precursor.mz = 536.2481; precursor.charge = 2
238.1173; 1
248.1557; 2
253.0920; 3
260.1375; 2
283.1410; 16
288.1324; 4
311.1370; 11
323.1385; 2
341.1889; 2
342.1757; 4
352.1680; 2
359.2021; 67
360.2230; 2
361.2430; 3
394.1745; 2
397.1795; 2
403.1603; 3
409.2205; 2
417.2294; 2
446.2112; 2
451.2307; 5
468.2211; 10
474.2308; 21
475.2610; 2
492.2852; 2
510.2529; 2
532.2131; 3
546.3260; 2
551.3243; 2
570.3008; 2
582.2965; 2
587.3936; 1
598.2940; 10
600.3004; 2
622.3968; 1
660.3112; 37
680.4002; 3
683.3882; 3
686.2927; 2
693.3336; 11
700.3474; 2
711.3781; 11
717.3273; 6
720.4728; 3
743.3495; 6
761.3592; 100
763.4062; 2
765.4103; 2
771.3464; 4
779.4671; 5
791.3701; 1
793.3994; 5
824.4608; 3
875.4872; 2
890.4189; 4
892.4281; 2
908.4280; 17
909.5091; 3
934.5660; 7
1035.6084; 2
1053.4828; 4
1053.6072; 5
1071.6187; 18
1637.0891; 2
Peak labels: y3 = 359.2021, y4 = 474.2308, y5 = 660.3112, y6 = 761.3592, y7 = 908.4280, b2 = 311.1370, y3-NH3 = 342.1757, y6-H2O = 743.3495, y7-H2O = 890.4189, b3-H2O = 394.1745, a2 = 283.1410, internal-TW-CO = 260.1375, internal-TW = 288.1324, internal-TWD = 403.1603
Putative peptide: YFTWDPSR
Posterior probability: 0.99
PTMs: none; Theoretical neutral mass: 1070.4821 Da; Error: -0.5 ppm; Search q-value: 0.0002; From protein: Neutral alpha-glucosidase AB (GANAB, Q14697); Location: 438-445; Species: Homo sapiens; Stretches of unproven order: P6-R8

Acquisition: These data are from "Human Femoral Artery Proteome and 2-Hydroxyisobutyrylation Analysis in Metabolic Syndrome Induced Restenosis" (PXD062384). The sample material stems from Homo sapiens. Digestion protease: trypsin. What were the spectra measured on? timsTOF Pro. Peaks come from MaxQuant's processed lists, in which most multiply charged fragments are given as 1+.